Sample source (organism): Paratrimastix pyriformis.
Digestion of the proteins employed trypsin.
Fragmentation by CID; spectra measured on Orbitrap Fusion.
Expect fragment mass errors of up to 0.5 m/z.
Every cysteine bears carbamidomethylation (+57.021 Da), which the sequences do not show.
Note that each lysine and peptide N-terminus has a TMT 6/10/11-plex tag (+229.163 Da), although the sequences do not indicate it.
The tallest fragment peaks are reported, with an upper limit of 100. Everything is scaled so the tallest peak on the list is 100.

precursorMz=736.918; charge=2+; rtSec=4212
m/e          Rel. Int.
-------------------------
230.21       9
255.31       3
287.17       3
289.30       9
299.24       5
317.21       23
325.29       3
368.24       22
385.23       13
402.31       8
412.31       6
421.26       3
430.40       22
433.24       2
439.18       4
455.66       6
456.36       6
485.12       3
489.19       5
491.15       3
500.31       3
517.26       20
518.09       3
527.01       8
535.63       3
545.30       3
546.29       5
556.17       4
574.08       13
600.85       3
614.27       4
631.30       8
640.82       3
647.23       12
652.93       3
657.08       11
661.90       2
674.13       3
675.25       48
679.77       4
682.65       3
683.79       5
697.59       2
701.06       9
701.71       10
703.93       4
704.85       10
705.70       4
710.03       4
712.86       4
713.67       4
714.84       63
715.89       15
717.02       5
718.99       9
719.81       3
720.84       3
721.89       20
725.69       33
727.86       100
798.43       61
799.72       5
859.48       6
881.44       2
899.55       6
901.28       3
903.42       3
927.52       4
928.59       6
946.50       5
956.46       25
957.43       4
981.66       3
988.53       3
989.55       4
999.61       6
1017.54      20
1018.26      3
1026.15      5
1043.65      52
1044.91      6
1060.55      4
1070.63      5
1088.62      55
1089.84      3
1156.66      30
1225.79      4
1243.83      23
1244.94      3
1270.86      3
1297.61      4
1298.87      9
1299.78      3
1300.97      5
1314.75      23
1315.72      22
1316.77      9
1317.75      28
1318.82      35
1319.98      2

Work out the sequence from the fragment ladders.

Precursor neutral mass is 1471.821 Da (m/z 736.918, charge state 2+).

y series (read from the C-terminus; start 19.018, water plus a proton):
y 385.23: +366.21 = a gap that this step does not resolve
y 456.36: +71.13 = A
y 614.27: +157.91 = possibly A + S, or G + T
y 798.43: +184.16 = possibly A + L/I, or P + S
y 899.55: +101.12 = T
y 956.46: +56.91 = G
y 1043.65: +87.19 = S
y 1156.66: +113.01 = L/I
From the last y ion up to MH+: 316.17 = S with the terminal +229.16

b series | from N-terminus | start H+ (1.007):
b1 317.21: +316.20 = S with the terminal +229.16
b2 430.40: +113.19 = L/I
b3 517.26: +86.86 = S
b5 675.25: +157.99 = possibly A + S, or G + T
b7 859.48: +184.23 = possibly A + L/I, or P + S
b8 946.50: +87.02 = S
b9 1017.54: +71.04 = A
b10 1088.62: +71.08 = A
Remaining mass between the last b ion and MH+ - H2O: 366.20 = a gap that this step does not resolve

From these steps alone: SLSGT(184.23 Da)SAA(366.21 Da). L = Leu or Ile.

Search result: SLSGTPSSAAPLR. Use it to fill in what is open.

184.23 Da is PS, whose residues add up to 184.085.
366.21 Da is PLR, whose residues add up to 366.238.
Peptide mass: 1471.820 Da (calculated).

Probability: 99%
Matched peaks: y3 = 385.23 | y4 = 456.36 | y6 = 614.27 | y8 = 798.43 | y9 = 899.55 | y10 = 956.46 | y11 = 1043.65 | y12 = 1156.66 | b1 = 317.21 | b2 = 430.40 | b3 = 517.26 | b5 = 675.25 | b7 = 859.48 | b8 = 946.50 | b9 = 1017.54 | b10 = 1088.62 | y3-NH3 = 368.24 | y9-H2O = 881.44 | b2-H2O = 412.31 | b9-H2O = 999.61 | b10-H2O = 1070.63 | a1 = 289.30 | a2 = 402.31 | a4 = 546.29 | a9 = 989.55 | a10 = 1060.55 | precursor-H2O 2+ = 727.86 | b3 isotope = 518.09 | y10 isotope = 957.43